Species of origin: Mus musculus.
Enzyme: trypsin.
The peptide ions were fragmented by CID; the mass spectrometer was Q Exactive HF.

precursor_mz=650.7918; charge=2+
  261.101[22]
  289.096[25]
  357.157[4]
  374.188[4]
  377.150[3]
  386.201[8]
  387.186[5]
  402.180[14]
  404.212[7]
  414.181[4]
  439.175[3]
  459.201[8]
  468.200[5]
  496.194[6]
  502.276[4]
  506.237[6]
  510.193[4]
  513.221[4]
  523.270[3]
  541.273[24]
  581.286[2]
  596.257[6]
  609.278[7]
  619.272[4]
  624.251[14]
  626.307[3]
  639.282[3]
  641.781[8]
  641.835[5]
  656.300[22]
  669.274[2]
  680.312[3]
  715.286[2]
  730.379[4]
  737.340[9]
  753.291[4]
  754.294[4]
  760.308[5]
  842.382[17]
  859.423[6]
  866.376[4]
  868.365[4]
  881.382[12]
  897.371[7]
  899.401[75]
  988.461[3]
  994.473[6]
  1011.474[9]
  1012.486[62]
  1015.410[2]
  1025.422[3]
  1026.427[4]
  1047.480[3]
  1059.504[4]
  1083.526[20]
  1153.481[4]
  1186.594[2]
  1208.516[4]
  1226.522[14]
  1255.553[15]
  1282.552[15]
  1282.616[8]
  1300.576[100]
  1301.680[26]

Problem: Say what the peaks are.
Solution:
- 404.212: y3
- 541.273: y4
- 656.300: y5
- 842.382: y6
- 899.401: y7
- 1012.486: y8
- 1083.526: y9
- 289.096: b2
- 402.180: b3
- 459.201: b4
- 760.308: b6
- 897.371: b7
- 1025.422: b8
- 513.221: b8++
- 386.201: y3-H2O
- 387.186: y3-NH3
- 881.382: y7-H2O
- 994.473: y8-H2O
- 261.101: a2
- 374.188: a3
- 641.781: prec-H2O++
- 1300.576: prec
- 439.175: WDH internal
- 496.194: GWDH internal
- 510.193: DHQE internal
- 1026.427: b8 isotope

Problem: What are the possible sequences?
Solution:
* (cam)-C(cam)ALGWDHQEK [highly likely]

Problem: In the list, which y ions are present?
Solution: y3, y4, y5, y6, y7, y8 and y9.